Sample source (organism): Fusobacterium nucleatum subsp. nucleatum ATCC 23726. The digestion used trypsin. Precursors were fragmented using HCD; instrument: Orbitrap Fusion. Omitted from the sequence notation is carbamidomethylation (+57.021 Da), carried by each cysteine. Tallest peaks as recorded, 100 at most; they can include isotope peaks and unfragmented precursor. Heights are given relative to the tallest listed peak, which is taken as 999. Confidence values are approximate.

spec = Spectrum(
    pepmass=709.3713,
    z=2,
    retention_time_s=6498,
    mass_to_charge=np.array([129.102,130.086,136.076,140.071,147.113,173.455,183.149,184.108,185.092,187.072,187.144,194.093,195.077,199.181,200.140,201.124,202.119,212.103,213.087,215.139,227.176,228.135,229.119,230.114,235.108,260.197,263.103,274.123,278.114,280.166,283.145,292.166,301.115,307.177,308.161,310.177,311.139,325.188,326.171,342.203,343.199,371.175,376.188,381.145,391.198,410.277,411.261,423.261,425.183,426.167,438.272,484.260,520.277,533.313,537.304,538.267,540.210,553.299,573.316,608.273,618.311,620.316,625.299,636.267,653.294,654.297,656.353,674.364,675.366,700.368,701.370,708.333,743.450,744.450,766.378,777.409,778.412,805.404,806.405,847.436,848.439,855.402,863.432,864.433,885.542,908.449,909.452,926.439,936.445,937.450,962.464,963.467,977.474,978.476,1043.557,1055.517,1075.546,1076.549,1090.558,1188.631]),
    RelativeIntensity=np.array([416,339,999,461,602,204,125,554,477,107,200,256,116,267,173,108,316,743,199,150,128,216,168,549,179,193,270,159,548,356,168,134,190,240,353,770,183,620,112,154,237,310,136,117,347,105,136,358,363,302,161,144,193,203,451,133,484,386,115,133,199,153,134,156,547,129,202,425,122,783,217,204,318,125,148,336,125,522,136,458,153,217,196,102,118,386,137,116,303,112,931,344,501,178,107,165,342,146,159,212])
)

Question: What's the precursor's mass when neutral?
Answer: The m/z less the proton mass (1.00728), all multiplied by 2, is 1416.728 Da.

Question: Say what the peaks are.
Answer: y1 (147.113) | y2 (310.177) | y3 (423.261) | y4 (537.304) | y5 (700.368) | y6 (847.436) | y7 (962.464) | y8 (1075.546) | y9 (1188.631) | b2 (230.114) | b3 (343.199) | y1-H2O (129.102) | y1-NH3 (130.086) | y2-H2O (292.166) | y4-NH3 (520.277) | b2-H2O (212.103) | b2-NH3 (213.087) | b3-H2O (325.188) | b3-NH3 (326.171) | b4-H2O (438.272) | b5-H2O (553.299) | b7-H2O (863.432) | b8-H2O (977.474) | b9-H2O (1090.558) | a2 (202.119) | TL-CO internal (187.144) | LI-CO internal (199.181) | NL-CO internal (200.140) | ID-CO internal (201.124) | TL internal (215.139) | LI internal (227.176) | NL internal (228.135) | ID internal (229.119) | DF-CO internal (235.108) | DF internal (263.103) | YN internal (278.114) | FY-CO internal (283.145) | FY internal (311.139) | LID internal (342.203) | IDF internal (376.188) | YNL internal (391.198) | FYN internal (425.183) | DFY internal (426.167) | FYNL internal (538.267) | DFYN internal (540.210) | Y immonium (136.076) | y5 isotope (701.370) | y6 isotope (848.439) | b7-H2O isotope (864.433) | y7 isotope (963.467) | b8-H2O isotope (978.476) | y8 isotope (1076.549)

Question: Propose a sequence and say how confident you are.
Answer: QTLIDFYNLYK
Reliability: confident